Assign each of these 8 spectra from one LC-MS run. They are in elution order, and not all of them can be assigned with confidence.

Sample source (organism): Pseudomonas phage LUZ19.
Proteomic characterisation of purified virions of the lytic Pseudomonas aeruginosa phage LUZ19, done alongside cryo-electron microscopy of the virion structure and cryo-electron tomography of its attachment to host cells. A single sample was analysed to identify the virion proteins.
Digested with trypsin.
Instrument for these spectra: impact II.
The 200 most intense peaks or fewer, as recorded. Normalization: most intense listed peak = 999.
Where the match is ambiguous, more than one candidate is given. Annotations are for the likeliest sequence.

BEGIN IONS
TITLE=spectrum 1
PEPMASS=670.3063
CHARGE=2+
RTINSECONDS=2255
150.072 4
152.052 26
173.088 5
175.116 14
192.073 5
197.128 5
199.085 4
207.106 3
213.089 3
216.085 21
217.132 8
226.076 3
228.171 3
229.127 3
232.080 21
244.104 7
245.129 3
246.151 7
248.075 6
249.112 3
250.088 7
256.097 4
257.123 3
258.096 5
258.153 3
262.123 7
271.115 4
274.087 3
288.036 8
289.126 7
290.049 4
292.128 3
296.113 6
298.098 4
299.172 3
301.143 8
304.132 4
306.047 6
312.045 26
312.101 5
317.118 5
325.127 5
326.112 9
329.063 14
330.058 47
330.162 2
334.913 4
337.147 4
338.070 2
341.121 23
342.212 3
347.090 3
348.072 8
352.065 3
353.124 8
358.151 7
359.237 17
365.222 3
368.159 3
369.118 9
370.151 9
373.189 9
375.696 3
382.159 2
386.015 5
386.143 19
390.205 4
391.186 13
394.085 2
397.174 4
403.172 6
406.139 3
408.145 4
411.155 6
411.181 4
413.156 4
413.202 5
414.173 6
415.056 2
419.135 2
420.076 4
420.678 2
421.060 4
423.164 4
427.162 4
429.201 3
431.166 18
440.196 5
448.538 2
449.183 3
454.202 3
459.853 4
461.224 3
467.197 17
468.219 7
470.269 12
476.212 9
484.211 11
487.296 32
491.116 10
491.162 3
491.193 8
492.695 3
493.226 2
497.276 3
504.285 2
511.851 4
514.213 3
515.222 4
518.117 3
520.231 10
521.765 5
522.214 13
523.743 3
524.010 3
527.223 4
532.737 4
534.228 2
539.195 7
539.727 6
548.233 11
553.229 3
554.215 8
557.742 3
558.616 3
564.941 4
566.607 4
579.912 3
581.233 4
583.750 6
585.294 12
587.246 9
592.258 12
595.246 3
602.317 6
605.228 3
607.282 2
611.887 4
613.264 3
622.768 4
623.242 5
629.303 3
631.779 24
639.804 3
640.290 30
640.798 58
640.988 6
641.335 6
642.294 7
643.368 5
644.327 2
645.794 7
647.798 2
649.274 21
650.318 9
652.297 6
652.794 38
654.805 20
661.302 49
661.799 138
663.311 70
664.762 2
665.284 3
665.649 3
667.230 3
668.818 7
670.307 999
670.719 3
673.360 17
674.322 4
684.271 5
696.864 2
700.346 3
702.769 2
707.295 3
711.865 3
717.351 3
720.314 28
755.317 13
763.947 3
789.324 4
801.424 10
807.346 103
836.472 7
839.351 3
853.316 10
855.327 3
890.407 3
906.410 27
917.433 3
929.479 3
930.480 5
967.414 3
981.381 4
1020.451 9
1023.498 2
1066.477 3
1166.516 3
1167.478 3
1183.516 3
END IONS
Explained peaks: none
Sequence: unassigned

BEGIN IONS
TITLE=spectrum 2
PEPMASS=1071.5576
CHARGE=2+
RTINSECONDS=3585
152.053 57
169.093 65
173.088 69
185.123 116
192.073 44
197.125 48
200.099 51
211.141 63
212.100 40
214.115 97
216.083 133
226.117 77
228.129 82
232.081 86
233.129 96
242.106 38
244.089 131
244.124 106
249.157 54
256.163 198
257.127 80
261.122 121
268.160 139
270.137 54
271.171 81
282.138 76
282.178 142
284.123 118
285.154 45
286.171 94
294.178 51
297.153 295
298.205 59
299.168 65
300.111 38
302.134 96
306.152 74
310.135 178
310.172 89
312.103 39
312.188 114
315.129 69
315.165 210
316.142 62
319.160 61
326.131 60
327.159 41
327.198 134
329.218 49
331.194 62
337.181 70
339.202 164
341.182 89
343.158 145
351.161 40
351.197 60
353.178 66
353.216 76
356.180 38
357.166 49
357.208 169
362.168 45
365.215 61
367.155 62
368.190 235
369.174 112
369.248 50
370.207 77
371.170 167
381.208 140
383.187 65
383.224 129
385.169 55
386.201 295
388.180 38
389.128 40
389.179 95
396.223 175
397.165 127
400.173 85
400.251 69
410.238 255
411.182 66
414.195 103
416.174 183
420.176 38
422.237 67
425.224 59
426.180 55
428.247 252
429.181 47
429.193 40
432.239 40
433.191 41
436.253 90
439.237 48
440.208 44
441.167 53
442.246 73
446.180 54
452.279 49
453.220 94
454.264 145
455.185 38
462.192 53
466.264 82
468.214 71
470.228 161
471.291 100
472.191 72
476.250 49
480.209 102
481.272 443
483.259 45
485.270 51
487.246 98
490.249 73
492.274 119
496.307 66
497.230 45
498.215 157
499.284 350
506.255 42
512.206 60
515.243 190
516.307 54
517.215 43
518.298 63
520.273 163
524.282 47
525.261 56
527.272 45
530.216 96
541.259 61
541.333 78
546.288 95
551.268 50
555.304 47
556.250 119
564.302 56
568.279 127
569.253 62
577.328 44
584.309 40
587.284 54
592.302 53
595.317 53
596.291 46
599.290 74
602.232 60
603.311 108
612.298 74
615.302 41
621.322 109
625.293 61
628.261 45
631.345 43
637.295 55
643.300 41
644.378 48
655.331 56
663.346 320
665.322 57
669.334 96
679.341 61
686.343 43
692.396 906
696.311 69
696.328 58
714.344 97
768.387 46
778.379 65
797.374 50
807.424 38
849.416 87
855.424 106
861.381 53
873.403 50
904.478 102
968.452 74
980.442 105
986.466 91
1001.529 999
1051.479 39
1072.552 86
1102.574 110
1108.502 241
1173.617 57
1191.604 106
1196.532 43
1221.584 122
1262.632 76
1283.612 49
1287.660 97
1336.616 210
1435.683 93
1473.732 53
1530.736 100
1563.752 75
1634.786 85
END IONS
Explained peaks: 256.163 = b3; 294.178 = int. PLT-H2O; 299.168 = int. ALGG; 310.135 = int. PPD; 310.172 = y2; 312.188 = int. PLT; 315.129 = int. EGGA; 315.165 = int. AAAT; 327.198 = b4; 381.208 = y3; 383.224 = int. PLTA; 400.251 = a5; 410.238 = b5-H2O; 411.182 = int. TPPD; 428.247 = b5; 471.291 = a6; 481.272 = b6-H2O; 499.284 = b6; 520.273 = int. PPDPL; 546.288 = int. PLTAY; 577.328 = y5-H2O; 621.322 = int. PPDPLT; 692.396 = y6; 807.424 = y7; 849.416 = y18-NH3^2; 904.478 = y8; 1001.529 = y9; 1102.574 = y10; 1173.617 = y11; 1287.660 = y13; 1473.732 = y15; 1530.736 = y16
Sequence: IAAATALGGEGGATPPDPLTAYK
Probability correct: 0.99
Modified residues: none
Calculated monoisotopic mass: 2141.1004 Da
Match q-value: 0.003
Taxon: Pseudomonas phage
Specificity: one end was not made by the enzyme

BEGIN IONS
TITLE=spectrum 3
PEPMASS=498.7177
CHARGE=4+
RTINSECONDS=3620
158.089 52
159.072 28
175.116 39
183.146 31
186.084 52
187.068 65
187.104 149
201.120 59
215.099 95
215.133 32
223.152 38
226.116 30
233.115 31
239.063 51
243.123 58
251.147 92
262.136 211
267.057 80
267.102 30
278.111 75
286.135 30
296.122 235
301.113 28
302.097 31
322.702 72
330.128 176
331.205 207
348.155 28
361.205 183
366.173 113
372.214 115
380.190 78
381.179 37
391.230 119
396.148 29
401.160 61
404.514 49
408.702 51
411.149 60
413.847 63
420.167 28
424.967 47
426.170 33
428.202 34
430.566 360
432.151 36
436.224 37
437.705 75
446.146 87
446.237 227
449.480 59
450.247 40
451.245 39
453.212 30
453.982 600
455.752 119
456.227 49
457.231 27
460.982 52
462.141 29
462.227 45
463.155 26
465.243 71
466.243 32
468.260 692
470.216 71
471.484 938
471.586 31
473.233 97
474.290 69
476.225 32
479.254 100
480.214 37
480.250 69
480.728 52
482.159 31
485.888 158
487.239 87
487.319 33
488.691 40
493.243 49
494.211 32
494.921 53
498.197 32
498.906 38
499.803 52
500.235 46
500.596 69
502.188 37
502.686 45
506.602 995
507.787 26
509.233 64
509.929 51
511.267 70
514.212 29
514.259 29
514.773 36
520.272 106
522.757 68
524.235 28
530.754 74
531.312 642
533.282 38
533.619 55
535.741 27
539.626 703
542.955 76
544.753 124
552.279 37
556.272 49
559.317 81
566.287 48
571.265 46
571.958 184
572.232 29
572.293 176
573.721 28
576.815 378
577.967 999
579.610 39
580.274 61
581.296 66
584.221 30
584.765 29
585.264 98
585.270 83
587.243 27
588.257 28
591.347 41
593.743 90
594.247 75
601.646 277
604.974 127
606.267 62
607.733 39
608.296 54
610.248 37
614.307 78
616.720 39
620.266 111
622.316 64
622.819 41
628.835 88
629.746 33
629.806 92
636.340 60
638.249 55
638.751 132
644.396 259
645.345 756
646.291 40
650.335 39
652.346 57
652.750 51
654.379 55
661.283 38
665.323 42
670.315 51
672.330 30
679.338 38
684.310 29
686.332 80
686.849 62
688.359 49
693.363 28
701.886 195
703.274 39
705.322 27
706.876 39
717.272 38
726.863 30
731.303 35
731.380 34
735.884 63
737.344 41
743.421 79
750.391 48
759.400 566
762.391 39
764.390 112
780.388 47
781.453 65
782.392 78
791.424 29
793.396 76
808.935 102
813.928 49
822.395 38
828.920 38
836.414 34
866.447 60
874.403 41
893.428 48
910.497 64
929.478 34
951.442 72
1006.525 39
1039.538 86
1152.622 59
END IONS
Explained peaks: 158.089 = y1-NH3; 175.116 = y1; 331.205 = y3; 446.237 = y4; 494.211 = prec-H2O^4; 559.317 = y5; 588.257 = y14^3; 652.750 = b11^2; 670.315 = y11^2; 688.359 = y6; 717.272 = b12^2
Sequence: GTAMEYAELYHEIDGVR plus a potassium ion in place of a proton (+37.956 Da), site not determined
Probability correct: 0.35

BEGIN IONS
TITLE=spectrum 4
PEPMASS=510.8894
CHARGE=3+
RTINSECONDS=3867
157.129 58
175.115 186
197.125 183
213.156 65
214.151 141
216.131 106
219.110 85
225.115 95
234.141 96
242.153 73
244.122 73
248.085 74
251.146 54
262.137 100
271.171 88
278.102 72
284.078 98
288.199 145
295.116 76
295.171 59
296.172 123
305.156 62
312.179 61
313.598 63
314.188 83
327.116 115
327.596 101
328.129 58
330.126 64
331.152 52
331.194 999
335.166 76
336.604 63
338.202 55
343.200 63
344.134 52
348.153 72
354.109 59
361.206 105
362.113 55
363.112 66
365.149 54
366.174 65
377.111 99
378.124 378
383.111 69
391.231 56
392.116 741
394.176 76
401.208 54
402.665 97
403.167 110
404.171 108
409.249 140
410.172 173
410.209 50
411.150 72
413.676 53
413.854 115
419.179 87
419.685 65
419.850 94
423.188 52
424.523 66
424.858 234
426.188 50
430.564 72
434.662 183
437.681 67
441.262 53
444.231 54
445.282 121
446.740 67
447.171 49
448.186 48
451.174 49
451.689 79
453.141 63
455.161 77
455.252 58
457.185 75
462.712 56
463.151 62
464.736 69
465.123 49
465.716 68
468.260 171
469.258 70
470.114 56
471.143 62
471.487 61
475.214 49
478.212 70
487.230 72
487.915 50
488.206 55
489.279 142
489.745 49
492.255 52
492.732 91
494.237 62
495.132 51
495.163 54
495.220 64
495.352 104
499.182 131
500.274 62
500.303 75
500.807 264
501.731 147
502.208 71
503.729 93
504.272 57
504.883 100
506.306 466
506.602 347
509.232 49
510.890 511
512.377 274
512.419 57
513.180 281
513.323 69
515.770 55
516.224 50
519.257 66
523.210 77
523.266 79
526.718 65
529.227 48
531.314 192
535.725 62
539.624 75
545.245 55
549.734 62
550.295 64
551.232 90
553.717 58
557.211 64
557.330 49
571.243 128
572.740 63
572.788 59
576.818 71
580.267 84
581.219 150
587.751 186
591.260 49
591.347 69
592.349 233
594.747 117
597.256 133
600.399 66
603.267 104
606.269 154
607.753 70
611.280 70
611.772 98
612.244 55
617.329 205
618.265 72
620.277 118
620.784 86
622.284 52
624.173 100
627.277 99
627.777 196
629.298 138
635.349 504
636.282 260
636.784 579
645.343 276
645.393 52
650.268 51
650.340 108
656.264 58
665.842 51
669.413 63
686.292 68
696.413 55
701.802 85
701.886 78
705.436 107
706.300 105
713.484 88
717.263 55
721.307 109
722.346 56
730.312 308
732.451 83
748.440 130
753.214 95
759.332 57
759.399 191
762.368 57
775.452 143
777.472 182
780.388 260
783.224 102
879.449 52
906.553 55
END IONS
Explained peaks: 271.171 = y2-NH3; 288.199 = y2; 424.523 = y11^3; 489.279 = y4-NH3; 504.883 = prec-H2O^3; 506.306 = y4; 510.890 = prec^3; 587.751 = y10^2; 617.329 = y5-H2O; 627.277 = y11-H2O^2; 627.777 = y11-NH3^2; 635.349 = y5; 636.282 = y11^2; 701.802 = y12^2; 721.307 = y13-H2O^2; 730.312 = y13^2; 748.440 = y6; 783.224 = b8
Sequence: AGMPGDSEIEAFIR plus a calcium ion in place of two protons (+37.947 Da), site not determined
Probability correct: 0.90
Taxon: Pseudomonas phage

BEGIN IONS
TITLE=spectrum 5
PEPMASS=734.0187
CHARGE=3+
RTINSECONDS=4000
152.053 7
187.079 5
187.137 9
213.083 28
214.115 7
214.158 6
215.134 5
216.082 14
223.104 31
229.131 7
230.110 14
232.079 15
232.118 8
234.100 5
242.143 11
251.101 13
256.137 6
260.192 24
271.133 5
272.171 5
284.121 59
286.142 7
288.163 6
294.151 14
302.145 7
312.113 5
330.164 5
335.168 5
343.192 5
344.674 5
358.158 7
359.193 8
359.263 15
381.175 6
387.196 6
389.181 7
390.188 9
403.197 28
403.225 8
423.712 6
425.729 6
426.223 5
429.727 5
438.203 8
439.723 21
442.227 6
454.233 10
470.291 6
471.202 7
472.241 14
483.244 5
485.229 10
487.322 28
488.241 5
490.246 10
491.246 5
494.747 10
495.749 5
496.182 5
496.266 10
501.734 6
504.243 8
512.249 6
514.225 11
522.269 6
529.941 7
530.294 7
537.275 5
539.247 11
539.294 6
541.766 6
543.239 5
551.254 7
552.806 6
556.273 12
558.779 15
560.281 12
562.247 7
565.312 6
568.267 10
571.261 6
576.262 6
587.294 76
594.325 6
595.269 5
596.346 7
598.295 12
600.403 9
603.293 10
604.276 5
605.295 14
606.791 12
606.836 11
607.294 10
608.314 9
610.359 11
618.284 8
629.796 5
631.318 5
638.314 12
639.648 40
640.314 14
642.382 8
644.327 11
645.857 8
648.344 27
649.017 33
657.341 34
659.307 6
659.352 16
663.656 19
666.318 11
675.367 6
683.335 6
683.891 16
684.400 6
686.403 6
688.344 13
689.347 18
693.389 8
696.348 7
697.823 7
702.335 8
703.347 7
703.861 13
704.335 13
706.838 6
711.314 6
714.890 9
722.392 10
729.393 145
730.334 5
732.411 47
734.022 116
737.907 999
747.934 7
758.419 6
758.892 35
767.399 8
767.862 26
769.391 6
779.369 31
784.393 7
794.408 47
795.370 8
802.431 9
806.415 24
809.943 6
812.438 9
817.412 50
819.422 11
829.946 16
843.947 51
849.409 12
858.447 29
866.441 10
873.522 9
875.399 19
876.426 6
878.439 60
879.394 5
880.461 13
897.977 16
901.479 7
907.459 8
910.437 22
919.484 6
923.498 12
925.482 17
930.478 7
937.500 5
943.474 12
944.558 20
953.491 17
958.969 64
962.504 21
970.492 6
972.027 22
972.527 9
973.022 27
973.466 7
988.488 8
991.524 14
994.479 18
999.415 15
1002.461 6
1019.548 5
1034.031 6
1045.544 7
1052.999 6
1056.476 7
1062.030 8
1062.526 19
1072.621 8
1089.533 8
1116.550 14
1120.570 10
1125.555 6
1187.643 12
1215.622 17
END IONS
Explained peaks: 213.083 = b2; 284.121 = b3; 381.175 = b4; 472.241 = y8^2; 530.294 = y5; 639.648 = y16^3; 659.352 = y6; 666.318 = b6; 697.823 = b12^2; 703.347 = y12^2; 734.022 = prec^3; 767.862 = y13^2; 795.370 = b7; 806.415 = y7; 817.412 = y14^2; 910.437 = y15^2; 925.482 = y8-H2O; 943.474 = y8; 958.969 = y16^2; 994.479 = y17^2
Sequence: PDAPWVEFSEVHFEQAGVR
Probability correct: 0.90
Modified residues: none
Calculated monoisotopic mass: 2199.0385 Da
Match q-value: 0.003
Taxon: Pseudomonas phage
Specificity: one end was not made by the enzyme

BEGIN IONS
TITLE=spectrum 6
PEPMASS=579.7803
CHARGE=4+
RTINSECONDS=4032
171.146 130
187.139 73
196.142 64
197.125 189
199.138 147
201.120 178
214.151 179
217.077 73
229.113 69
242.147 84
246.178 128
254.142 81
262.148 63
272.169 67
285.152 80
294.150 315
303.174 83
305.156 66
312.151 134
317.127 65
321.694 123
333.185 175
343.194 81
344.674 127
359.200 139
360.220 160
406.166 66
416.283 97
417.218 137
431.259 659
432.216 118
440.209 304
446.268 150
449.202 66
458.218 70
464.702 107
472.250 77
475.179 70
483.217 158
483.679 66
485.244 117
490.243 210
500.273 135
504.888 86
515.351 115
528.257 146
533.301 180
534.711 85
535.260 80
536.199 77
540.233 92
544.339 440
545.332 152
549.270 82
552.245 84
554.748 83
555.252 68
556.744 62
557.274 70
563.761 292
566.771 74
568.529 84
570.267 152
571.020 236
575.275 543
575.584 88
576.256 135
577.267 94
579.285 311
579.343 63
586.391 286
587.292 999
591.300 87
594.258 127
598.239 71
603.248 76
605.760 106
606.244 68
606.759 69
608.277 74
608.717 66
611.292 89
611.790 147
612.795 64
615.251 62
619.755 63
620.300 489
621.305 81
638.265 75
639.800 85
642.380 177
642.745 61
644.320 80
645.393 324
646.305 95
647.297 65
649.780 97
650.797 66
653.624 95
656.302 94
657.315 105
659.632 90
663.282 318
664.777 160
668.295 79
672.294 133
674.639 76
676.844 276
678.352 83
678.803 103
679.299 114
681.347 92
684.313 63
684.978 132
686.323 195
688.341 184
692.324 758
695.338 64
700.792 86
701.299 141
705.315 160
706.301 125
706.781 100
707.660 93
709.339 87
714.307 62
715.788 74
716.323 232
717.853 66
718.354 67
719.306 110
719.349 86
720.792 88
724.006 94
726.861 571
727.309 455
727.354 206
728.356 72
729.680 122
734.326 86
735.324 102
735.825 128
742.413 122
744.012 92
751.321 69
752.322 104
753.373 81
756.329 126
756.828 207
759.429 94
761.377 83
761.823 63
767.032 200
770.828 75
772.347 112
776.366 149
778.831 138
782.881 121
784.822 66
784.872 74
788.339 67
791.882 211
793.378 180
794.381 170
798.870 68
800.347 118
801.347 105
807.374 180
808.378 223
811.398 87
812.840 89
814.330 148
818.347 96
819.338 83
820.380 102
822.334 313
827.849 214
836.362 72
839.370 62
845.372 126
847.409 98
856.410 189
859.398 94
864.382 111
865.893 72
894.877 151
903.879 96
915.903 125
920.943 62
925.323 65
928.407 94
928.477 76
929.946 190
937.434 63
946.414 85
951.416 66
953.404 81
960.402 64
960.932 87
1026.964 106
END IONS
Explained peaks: none
Sequence: unknown

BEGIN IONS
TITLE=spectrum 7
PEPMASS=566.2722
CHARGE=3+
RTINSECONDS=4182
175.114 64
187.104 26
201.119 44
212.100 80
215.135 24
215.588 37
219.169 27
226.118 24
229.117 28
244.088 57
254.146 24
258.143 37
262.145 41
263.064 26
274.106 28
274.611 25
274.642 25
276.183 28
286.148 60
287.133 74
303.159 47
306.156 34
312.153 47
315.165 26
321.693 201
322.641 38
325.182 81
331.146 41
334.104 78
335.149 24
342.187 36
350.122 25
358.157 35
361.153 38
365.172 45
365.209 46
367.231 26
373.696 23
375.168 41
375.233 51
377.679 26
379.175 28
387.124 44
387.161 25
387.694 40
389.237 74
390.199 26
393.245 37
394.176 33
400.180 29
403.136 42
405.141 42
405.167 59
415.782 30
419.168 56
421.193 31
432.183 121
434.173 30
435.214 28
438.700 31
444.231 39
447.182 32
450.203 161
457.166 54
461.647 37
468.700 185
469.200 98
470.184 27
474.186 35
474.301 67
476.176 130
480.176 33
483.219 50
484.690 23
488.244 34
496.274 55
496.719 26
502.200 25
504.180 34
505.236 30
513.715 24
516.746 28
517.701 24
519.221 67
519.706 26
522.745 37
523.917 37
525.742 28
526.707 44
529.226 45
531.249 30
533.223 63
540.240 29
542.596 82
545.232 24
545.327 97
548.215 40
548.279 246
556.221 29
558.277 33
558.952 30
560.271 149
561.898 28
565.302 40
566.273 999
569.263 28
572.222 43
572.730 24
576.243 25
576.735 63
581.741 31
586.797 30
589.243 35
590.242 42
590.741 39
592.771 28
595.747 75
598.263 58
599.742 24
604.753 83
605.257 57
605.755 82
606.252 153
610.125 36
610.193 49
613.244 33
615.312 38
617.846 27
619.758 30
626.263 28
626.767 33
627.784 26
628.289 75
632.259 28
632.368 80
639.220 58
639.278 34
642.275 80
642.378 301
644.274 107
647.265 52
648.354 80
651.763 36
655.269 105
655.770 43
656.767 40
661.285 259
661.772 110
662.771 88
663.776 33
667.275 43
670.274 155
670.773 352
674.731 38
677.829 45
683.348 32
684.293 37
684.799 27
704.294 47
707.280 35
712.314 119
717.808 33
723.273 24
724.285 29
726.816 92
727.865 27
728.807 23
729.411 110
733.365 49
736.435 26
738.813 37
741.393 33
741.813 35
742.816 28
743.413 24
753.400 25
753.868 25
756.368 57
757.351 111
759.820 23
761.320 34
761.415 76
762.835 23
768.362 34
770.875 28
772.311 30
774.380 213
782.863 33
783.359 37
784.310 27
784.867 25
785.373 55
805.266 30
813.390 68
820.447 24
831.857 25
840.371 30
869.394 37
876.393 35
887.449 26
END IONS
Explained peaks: 244.088 = b3; 262.145 = y2; 375.233 = y3; 474.301 = y4; 542.596 = y15^3; 560.271 = prec-H2O^3; 566.273 = prec^3; 628.289 = y11^2; 632.368 = y6; 677.829 = y12^2; 743.413 = y7-H2O; 761.415 = y7; 784.867 = y14^2; 813.390 = y15^2
Sequence: AGDVVDLLDEGTVLSR plus a calcium ion in place of two protons (+37.947 Da), site not determined
Probability correct: 0.40

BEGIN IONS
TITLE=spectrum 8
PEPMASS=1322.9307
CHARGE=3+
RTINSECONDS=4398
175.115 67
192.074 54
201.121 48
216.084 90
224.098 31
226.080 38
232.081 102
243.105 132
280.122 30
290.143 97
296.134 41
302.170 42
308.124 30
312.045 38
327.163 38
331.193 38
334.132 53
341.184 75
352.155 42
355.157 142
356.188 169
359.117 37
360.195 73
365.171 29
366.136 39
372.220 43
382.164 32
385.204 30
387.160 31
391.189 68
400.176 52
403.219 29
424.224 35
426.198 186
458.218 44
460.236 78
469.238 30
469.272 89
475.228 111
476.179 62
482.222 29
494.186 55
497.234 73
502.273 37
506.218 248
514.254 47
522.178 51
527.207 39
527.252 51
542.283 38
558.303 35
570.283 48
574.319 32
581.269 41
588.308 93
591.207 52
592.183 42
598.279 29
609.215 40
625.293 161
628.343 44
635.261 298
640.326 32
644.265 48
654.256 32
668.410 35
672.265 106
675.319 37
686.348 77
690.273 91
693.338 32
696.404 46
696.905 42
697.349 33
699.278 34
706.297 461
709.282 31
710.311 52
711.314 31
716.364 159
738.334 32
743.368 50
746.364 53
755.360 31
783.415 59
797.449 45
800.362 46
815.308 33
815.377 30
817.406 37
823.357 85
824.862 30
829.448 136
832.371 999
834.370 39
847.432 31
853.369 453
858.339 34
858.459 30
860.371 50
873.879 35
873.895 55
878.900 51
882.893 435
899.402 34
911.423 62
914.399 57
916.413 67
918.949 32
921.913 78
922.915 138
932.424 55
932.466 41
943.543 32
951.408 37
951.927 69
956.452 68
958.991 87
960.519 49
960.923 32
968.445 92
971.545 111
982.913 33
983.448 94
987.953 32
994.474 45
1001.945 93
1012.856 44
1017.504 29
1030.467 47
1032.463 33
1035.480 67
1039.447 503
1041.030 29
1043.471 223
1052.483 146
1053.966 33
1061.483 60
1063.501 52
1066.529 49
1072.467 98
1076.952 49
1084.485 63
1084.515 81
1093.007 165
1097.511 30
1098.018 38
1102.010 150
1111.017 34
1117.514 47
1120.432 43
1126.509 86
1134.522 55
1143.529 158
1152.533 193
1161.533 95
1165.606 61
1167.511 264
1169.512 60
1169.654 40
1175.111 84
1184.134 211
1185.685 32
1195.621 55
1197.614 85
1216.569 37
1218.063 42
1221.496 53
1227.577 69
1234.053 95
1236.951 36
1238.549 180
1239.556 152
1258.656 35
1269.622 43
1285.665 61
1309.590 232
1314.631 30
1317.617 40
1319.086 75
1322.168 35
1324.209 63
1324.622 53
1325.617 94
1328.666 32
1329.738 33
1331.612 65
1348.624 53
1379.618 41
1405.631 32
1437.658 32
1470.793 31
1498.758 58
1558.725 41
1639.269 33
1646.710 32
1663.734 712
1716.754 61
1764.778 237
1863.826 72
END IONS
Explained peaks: 175.115 = y1; 201.121 = int. TV; 290.143 = y2; 302.170 = int. TTV; 308.124 = int. GYS; 359.117 = b4; 391.189 = y3; 403.219 = int. TTVT; 426.198 = int. PEQA; 494.186 = a5; 497.234 = int. PEQAA; 506.218 = y4; 522.178 = b5; 591.207 = b6-H2O; 609.215 = b6; 625.293 = int. PEQAAQ; 635.261 = y5; 690.273 = b7-H2O; 706.297 = y6; 710.311 = y12-H2O^2; 823.357 = b17^2; 832.371 = y14^2; 853.369 = y7; 860.371 = b9-H2O; 873.895 = y15-H2O^2; 882.893 = y15^2; 914.399 = b20-NH3^2; 922.915 = b20^2; 932.424 = y16^2; 951.408 = b21^2; 1001.945 = b22^2; 1039.447 = y8; 1043.471 = b23-H2O^2; 1052.483 = b23^2; 1072.467 = b11; 1093.007 = b24-H2O^2; 1097.511 = y20^2; 1098.018 = y20^2 M+1; 1102.010 = b24^2; 1117.514 = y21-NH3^2; 1143.529 = b25-H2O^2; 1152.533 = b25^2; 1161.533 = y22^2; 1167.511 = y9; 1221.496 = y10-NH3; 1238.549 = y10; 1239.556 = y10 M+1; 1309.590 = y11; 1348.624 = b13; 1405.631 = b14; 1437.658 = y12; 1646.710 = y14-NH3; 1663.734 = y14; 1716.754 = b18; 1764.778 = y15; 1863.826 = y16
Sequence: DADGYSVGLGHYLGS(-h2o)GNAGAGTTVTPEQAAQWFAEDTDR
Probability correct: 0.65
Other contenders: DADGYS(-h2o)VGLGHYLGSGNAGAGTTVTPEQAAQWFAEDTDR, 0.10; D(-h2o)ADGYSVGLGHYLGSGNAGAGTTVTPEQAAQWFAEDTDR, 0.05; DAD(-h2o)GYSVGLGHYLGSGNAGAGTTVTPEQAAQWFAEDTDR, 0.05
Taxon: Pseudomonas phage